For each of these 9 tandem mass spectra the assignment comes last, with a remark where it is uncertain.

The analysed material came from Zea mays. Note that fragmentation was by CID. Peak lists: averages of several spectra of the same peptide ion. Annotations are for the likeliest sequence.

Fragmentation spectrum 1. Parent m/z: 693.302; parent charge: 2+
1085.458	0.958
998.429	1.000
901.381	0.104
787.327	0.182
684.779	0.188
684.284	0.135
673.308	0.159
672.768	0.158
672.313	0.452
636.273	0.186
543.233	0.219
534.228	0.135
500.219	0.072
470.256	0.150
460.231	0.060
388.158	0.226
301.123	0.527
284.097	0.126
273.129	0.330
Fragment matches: 460.231 (y4); 672.313 (y6); 787.327 (y7); 901.381 (y8); 998.429 (y9); 1085.458 (y10); 543.233 (y10++); 636.273 (y11++); 301.123 (b2); 388.158 (b3); 534.228 (y10-H2O++); 284.097 (b2-NH3); 273.129 (a2); 684.284 (precursor-H2O++); 684.779 (precursor-NH3++); 673.308 (y6 iso1)
Sequence: NWSPNDPDESPK
Match confidence: confident, 99%

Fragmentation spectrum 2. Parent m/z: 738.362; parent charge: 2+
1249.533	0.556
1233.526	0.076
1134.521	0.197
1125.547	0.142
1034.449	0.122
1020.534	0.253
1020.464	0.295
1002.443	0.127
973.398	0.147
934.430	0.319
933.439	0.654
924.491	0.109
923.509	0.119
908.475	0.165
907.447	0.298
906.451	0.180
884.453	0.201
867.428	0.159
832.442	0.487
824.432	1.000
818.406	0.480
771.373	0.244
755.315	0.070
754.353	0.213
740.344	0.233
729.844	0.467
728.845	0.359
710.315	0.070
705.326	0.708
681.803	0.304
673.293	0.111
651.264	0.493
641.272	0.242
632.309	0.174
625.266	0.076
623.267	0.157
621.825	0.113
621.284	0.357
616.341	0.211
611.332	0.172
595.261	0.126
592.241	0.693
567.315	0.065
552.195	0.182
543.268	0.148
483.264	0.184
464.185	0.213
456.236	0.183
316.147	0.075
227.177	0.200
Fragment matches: 464.185 (y3); 592.241 (y4); 705.326 (y5); 818.406 (y6); 933.439 (y7); 1020.464 (y8); 1134.521 (y9); 1249.533 (y10); 625.266 (y10++); 681.803 (y11++); 227.177 (b2); 456.236 (b4); 543.268 (b5); 771.373 (b7); 884.453 (b8); 1002.443 (y8-H2O); 673.293 (y11-NH3++); 641.272 (b6-NH3); 754.353 (b7-NH3); 867.428 (b8-NH3); 729.844 (precursor-NH3++); 316.147 (internal SDI); 934.430 (y7 iso1)
Sequence: LIDNSDILQEC(+57.02)R
Match confidence: confident, 99%

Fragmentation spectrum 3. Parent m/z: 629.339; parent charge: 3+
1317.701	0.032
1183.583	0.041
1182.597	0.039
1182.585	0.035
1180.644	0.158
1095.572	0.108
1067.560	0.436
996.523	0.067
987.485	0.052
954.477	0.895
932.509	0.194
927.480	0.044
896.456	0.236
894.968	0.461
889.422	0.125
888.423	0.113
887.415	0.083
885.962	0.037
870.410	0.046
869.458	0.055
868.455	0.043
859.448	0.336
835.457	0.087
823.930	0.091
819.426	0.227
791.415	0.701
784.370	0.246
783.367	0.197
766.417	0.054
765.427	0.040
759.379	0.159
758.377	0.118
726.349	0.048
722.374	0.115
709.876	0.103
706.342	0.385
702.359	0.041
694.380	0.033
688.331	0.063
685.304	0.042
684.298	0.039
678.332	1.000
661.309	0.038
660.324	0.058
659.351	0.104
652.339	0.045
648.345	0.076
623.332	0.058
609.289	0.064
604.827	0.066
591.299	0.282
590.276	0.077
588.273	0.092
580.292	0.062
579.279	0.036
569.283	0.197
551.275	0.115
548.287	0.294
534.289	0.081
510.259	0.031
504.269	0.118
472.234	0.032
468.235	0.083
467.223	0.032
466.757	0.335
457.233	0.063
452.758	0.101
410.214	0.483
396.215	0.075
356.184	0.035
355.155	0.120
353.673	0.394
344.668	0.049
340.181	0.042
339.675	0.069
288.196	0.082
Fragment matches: 288.196 (y2); 504.269 (y4); 591.299 (y5); 678.332 (y6); 339.675 (y6++); 791.415 (y7); 396.215 (y7++); 954.477 (y8); 1067.560 (y9); 534.289 (y9++); 1180.644 (y10); 1317.701 (y11); 659.351 (y11++); 709.876 (y12++); 766.417 (y13++); 823.930 (y14++); 859.448 (y15++); 894.968 (y16++); 355.155 (b4); 468.235 (b5); 569.283 (b6); 706.342 (b7); 353.673 (b7++); 819.426 (b8); 410.214 (b8++); 932.509 (b9); 466.757 (b9++); 1095.572 (b10); 548.287 (b10++); 604.827 (b11++); 648.345 (b12++); 660.324 (y6-H2O); 661.309 (y6-NH3); 885.962 (y16-H2O++); 551.275 (b6-H2O); 688.331 (b7-H2O); 344.668 (b7-H2O++); 623.332 (precursor-H2O+++); 467.223 (internal DITH); 340.181 (y6++ iso1)
Sequence: PAADITHLIYISSSELR
Match confidence: confident, 99%

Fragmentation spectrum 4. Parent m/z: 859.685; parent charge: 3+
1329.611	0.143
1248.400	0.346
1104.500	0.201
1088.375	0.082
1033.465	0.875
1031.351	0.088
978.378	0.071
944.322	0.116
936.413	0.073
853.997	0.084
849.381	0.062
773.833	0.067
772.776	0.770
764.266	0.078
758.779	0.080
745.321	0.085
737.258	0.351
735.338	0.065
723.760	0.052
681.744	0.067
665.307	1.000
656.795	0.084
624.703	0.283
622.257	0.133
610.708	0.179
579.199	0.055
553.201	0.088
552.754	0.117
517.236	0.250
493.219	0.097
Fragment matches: 493.219 (y5); 622.257 (y6); 735.338 (y7); 849.381 (y8); 936.413 (y9); 1033.465 (y10); 517.236 (y10++); 1104.500 (y11); 552.754 (y11++); 1329.611 (y13); 665.307 (y13++); 745.321 (y14++); 773.833 (y15++); 944.322 (b8); 1031.351 (b9); 1088.375 (b10); 1248.400 (b11); 624.703 (b11++); 737.258 (b13++); 772.776 (b14++); 978.378 (b18++); 656.795 (y13-NH3++); 764.266 (b14-NH3++); 853.997 (precursor-NH3+++)
Sequence: NC(+57.02)GHC(+57.02)SDLSGC(+57.02)PQAPSNIEGDSSK
Match confidence: probable, 90%

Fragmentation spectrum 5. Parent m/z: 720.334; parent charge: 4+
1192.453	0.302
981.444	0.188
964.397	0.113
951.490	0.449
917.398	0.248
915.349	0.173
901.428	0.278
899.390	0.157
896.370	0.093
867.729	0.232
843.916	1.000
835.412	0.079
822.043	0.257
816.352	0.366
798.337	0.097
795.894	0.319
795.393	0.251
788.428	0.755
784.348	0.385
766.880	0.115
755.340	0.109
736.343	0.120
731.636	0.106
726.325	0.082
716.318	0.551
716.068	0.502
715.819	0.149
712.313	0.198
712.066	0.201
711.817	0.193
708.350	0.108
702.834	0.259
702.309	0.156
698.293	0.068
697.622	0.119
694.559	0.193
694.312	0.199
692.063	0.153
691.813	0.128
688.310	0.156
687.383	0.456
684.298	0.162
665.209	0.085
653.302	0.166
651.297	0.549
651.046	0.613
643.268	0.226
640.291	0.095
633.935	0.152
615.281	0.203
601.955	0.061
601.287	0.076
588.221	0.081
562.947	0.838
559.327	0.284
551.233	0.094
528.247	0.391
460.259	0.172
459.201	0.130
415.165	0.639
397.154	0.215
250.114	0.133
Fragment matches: 460.259 (y3); 559.327 (y4); 687.383 (y5); 788.428 (y6); 951.490 (y7); 653.302 (y10++); 702.834 (y11++); 766.880 (y12++); 795.393 (y13++); 843.916 (y14++); 562.947 (y14+++); 901.428 (y15++); 601.287 (y15+++); 981.444 (y16++); 688.310 (y17+++); 726.325 (y18+++); 755.340 (y19+++); 784.348 (y20+++); 822.043 (y21+++); 867.729 (y22+++); 651.046 (y22++++); 691.813 (y23++++); 415.165 (b3); 528.247 (b4); 615.281 (b5); 702.309 (b6); 816.352 (b7); 917.398 (b8); 459.201 (b8++); 1192.453 (b10); 964.397 (b17++); 643.268 (b17+++); 697.622 (b18+++); 835.412 (y14-NH3++); 397.154 (b3-H2O); 684.298 (b6-H2O); 798.337 (b7-H2O); 899.390 (b8-H2O); 588.221 (b10-NH3++); 250.114 (a2); 715.819 (precursor-H2O++++); 716.068 (precursor-NH3++++); 651.297 (y22++++ iso1); 692.063 (y23++++ iso1); 716.318 (precursor-NH3++++ iso1); 795.894 (y13++ iso1)
Sequence: NYHLSSNTC(+57.02)DPGKVC(+57.02)GHYTQVVWR
Match confidence: confident, 99%

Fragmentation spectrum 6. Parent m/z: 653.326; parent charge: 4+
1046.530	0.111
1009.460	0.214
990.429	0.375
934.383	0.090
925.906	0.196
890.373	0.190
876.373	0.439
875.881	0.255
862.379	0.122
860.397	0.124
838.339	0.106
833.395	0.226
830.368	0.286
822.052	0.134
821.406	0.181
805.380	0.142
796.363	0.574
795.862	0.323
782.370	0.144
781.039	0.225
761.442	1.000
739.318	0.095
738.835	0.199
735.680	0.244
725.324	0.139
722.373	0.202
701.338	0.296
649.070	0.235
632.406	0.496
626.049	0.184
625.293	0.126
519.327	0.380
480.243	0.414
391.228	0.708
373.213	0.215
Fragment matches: 391.228 (y3); 519.327 (y4); 632.406 (y5); 761.442 (y6); 821.406 (y13++); 1009.460 (y16++); 480.243 (b5); 722.373 (b7); 738.835 (b13++); 795.862 (b14++); 875.881 (b15++); 822.052 (b21+++); 373.213 (y3-H2O); 649.070 (precursor-NH3++++); 796.363 (b14++ iso1); 876.373 (b15++ iso1)
Sequence: LSAHALESC(+57.02)LQHENC(+57.02)VEIKPFK
Match confidence: confident, 99%

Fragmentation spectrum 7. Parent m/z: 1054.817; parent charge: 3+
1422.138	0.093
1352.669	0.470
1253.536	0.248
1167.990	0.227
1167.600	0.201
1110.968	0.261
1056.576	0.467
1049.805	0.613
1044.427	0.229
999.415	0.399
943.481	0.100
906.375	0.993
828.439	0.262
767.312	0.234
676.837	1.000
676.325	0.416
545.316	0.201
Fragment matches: 545.316 (y5); 828.439 (y8); 1167.600 (y12); 676.325 (y14++); 767.312 (b16++); 906.375 (b18++); 1110.968 (b23++); 1167.990 (b24++)
Sequence: NHAASLGGHAVDGC(+57.02)GEFMPSPGANPADPTSLK
Match confidence: possible, 60%
Alternative assignments: other, possible, 40%

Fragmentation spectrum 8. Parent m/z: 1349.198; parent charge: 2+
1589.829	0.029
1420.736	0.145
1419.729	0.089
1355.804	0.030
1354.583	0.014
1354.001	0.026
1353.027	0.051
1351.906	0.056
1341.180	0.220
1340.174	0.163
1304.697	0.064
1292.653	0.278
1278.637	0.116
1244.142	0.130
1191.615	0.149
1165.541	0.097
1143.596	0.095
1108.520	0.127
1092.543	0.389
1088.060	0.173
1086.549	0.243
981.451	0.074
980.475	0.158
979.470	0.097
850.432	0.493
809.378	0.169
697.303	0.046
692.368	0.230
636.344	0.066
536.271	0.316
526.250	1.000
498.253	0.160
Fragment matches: 536.271 (y4); 692.368 (y6); 850.432 (y8); 979.470 (y9); 1092.543 (y10); 1191.615 (y11); 1304.697 (y12); 1419.729 (y13); 1589.829 (y15); 1086.549 (y20++); 526.250 (b5); 809.378 (b7); 1108.520 (b10); 1165.541 (b11); 1278.637 (b12); 498.253 (a5); 1340.174 (precursor-H2O++); 1420.736 (y13 iso1)
Sequence: NPSNLPWGELGIDLVIEGTGVFVDR
Match confidence: confident, 99%

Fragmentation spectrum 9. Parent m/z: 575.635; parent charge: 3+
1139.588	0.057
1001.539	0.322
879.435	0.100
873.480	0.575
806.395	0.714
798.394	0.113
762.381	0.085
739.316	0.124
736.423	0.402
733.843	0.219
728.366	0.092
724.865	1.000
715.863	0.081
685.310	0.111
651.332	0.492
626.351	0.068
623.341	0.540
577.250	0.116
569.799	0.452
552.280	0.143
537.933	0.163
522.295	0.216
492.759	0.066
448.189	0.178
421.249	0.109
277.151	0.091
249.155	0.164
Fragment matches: 421.249 (y3); 522.295 (y4); 623.341 (y5); 736.423 (y6); 873.480 (y7); 1001.539 (y8); 569.799 (y9++); 651.332 (y10++); 724.865 (y11++); 806.395 (y12++); 537.933 (y12+++); 277.151 (b2); 492.759 (y8-NH3++); 715.863 (y11-H2O++); 249.155 (a2); 448.189 (internal FYH)
Sequence: LYFYHQHLTTVFR
Match confidence: confident, 99%